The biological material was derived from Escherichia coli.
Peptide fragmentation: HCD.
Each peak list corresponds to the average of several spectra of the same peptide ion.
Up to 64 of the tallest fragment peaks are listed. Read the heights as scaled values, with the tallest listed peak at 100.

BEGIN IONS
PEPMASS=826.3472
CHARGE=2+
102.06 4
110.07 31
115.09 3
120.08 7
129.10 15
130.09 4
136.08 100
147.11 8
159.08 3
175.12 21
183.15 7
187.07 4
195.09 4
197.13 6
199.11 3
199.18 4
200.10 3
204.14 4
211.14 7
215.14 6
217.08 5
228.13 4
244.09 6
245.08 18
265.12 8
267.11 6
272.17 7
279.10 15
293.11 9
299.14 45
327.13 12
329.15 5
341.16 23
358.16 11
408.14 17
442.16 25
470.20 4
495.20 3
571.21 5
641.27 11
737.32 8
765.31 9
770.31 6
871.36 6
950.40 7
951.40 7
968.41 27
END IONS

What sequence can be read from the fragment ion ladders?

The neutral mass calculated from the precursor m/z 826.3472 and charge 2+ is 1650.680 Da.

We read the y series from the C-terminus, starting from water plus a proton (19.018):
y? 341.16: +322.14 = a gap, left open
y? 470.20: +129.04 = E
y? 641.27: +171.07 = a gap that fits G + N (order open)
y? 770.31: +129.04 = E
y? 871.36: +101.05 = T
y? 968.41: +97.05 = P
Last y -> MH+ (whole peptide): 683.28 = a gap, left open

Reading from the N-terminal end, the b series starts at a proton (1.007):
b2 327.13: +326.12 = possibly Y + Y
b3 442.16: +115.03 = D
b4 571.21: +129.05 = E

b 571.21 plus y 968.41 differs from the neutral mass plus two protons by 113.07 = L/I

These steps get as far as [326.12 Da]DELPTE[171.07 Da]E[322.14 Da], leaving the gaps open. Mass does not tell L from I, so L stands for either.

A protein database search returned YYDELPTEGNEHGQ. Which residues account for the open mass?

The gap of 326.12 is YY, calculated 326.127.
The gap of 171.07 is GN, calculated 171.064.
The gap of 322.14 is HGQ, calculated 322.139.
Its calculated mass is 1650.680 Da, and the precursor gives 1650.680.

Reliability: 0.99
Peak assignments: 341.16 (y3), 470.20 (y4), 641.27 (y6), 770.31 (y7), 871.36 (y8), 968.41 (y9), 327.13 (b2), 442.16 (b3), 571.21 (b4), 187.07 (y2-NH3), 950.40 (y9-H2O), 299.14 (a2), 183.15 (LP-CO internal), 195.09 (HG internal), 199.11 (PT internal), 211.14 (LP internal), 217.08 (DE-CO internal), 244.09 (NE internal), 245.08 (DE internal), 267.11 (EH internal), 279.10 (YD internal), 358.16 (DEL internal), 408.14 (YDE internal), 102.06 (imm(E)), 110.07 (imm(H)), 136.08 (imm(Y)), 951.40 (y9-H2O isotope)